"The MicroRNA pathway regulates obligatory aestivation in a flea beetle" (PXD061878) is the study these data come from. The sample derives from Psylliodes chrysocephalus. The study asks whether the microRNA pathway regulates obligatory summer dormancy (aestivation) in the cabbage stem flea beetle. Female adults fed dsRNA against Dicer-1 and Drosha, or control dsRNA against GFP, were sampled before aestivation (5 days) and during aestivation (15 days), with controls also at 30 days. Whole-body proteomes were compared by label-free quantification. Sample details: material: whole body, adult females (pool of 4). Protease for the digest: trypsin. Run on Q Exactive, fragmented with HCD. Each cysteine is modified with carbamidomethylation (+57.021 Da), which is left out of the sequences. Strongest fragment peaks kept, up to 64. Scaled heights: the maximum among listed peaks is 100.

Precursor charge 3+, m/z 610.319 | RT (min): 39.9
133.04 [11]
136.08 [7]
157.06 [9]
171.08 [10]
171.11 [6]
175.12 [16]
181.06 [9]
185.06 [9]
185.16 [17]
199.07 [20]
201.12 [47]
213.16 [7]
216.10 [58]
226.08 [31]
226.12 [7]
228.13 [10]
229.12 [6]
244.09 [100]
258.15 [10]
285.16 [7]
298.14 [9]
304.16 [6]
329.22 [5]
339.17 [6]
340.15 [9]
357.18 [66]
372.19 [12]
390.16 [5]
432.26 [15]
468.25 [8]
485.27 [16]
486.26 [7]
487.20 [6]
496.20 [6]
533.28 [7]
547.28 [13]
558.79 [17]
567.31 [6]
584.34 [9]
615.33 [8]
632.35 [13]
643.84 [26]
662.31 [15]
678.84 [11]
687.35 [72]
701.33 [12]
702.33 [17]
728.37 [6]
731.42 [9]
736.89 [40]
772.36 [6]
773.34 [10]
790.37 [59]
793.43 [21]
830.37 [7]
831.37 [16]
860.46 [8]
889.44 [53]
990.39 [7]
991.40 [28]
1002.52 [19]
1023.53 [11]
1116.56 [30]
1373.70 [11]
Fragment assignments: 175.12 y(1)+; 304.16 y(2)+; 432.26 y(3)+; 547.28 y(4)+; 662.31 y(5)+; 790.37 y(6)+; 889.44 y(7)+; 1002.52 y(8)+; 1116.56 y(9)+; 558.79 y(9)++; 615.33 y(10)++; 643.84 y(11)++; 1373.70 y(12)+; 687.35 y(12)++; 736.89 y(13)++; 793.43 y(14)++; 244.09 b(2)+; 357.18 b(3)+; 772.36 y(6)-H2O+; 773.34 y(6)-NH3+; 678.84 y(12)-NH3++; 728.37 y(13)-NH3++; 226.08 b(2)-H2O+; 339.17 b(3)-H2O+; 340.15 b(3)-NH3+; 216.10 a(2)+; 171.11 int(GL); 185.16 int(LV-CO); 213.16 int(LV); 228.13 int(LN); 258.15 int(KE); 285.16 int(GLN); 372.19 int(SGLN)
Sequence: NELVSGLNLVQDDKER - 0.99
Modifications: none | Formula: C76H129N23O29 | Calculated monoisotopic mass: 1827.9327 Da | Share of listed intensity explained: 69% | Bond coverage: 14 of 15 | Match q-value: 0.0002 | Protein match: Serpin domain-containing protein (PSYICH_LOCUS5974, A0A9P0CSX8) | Protein's organism: Psylliodes chrysocephalus | Residues whose order the peaks leave open: N1-E2